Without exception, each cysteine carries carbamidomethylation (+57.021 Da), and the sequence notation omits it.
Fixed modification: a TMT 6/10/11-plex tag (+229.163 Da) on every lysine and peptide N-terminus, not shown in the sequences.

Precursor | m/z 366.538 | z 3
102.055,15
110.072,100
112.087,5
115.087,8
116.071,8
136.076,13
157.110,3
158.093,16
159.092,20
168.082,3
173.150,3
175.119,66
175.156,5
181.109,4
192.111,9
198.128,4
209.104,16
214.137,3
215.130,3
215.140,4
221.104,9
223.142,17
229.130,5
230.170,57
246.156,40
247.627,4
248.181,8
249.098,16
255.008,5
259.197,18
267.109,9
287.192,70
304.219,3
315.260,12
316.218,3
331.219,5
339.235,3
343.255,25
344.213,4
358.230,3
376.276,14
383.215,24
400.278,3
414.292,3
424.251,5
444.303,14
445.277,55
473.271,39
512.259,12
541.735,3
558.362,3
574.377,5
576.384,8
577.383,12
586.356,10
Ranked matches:
  GWLEHAR - 98%
PTMs: only the fixed ones | Explained intensity: 74% | Bond coverage: 6 of 6
Annotation:
102.055,15 [imm E]
110.072,100 [imm H]
112.087,5 [imm R-NH3]
115.087,8 [?]
116.071,8 [?]
136.076,13 [?]
157.110,3 [y(1)-H2O]
158.093,16 [y(1)-NH3]
159.092,20 [imm W]
168.082,3 [?]
173.150,3 [?]
175.119,66 [y(1)]
175.156,5 [?]
181.109,4 [internal HA-CO]
192.111,9 [y(3) 2+]
198.128,4 [?]
209.104,16 [internal HA]
214.137,3 [?]
215.130,3 [?]
215.140,4 [?]
221.104,9 [?]
223.142,17 [?]
229.130,5 [y(2)-NH3]
230.170,57 [tag ion]
246.156,40 [y(2)]
247.627,4 [y(4)-H2O 2+]
248.181,8 [?]
249.098,16 [internal EH-H2O]
255.008,5 [?]
259.197,18 [a(1)]
267.109,9 [internal EH]
287.192,70 [b(1)]
304.219,3 [?]
315.260,12 [?]
316.218,3 [?]
331.219,5 [?]
339.235,3 [?]
343.255,25 [?]
344.213,4 [?]
358.230,3 [?]
376.276,14 [?]
383.215,24 [y(3)]
400.278,3 [?]
414.292,3 [?]
424.251,5 [?]
444.303,14 [?]
445.277,55 [a(2)]
473.271,39 [b(2)]
512.259,12 [y(4)]
541.735,3 [?]
558.362,3 [a(3)]
574.377,5 [?]
576.384,8 [?]
577.383,12 [?]
586.356,10 [b(3)]

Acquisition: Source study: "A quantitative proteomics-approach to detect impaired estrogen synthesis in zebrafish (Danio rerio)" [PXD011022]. The sample comes from Danio rerio. Conditions of this sample: material: testis; time: 21 days exposure. The peptides result from digestion with trypsin. Measured on Q Exactive.